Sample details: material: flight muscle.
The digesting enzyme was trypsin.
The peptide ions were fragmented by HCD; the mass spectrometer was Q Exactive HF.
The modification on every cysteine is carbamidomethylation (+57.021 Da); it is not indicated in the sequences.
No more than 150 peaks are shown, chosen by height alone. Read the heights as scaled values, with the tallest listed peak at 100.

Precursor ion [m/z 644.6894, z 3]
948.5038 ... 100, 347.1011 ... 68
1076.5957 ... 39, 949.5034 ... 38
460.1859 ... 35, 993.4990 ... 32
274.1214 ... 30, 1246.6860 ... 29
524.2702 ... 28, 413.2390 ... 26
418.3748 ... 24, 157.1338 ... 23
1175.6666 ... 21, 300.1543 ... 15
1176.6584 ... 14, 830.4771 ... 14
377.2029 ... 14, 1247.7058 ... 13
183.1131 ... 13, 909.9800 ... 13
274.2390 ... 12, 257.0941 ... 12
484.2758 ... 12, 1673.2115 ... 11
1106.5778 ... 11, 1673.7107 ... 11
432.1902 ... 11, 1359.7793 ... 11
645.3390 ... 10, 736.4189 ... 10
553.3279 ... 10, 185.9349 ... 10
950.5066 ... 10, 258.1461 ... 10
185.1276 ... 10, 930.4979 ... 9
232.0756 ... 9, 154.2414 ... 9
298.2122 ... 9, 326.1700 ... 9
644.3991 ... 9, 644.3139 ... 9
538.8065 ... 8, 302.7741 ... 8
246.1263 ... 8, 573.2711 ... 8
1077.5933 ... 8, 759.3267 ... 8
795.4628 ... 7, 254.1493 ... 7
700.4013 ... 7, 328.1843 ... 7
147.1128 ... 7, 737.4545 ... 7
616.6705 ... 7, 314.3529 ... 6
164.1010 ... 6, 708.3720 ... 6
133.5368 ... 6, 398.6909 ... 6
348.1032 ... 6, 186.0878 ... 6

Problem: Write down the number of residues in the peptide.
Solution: A total of 17 residues.

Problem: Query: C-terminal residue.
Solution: Lysine, K.

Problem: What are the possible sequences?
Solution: ICADIIAVKPDLVFTEK
Conf.: 99%

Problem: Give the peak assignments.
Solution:
948.50  y8+
347.10  int(CAD)
1076.60  y9+
949.50  y8+ iso1
460.19  b4+
274.12  b2+
524.27  y4+
413.24  int(ADII)
157.13  int(IA-CO)
1175.67  y10+
300.15  int(ADI)
377.20  y3+
909.98  y16++
432.19  a4+
1359.78  y12+
736.42  y6+
950.51  y8+ iso2
258.15  y2-H2O+
185.13  int(IA)
930.50  y8-H2O+
232.08  int(CA)
298.21  int(IIA)
326.17  int(PDL)
538.81  y9++
246.13  a2+
573.27  b5+
1077.59  y9+ iso1
328.18  int(DLV)
147.11  y1+
348.10  int(CAD) iso1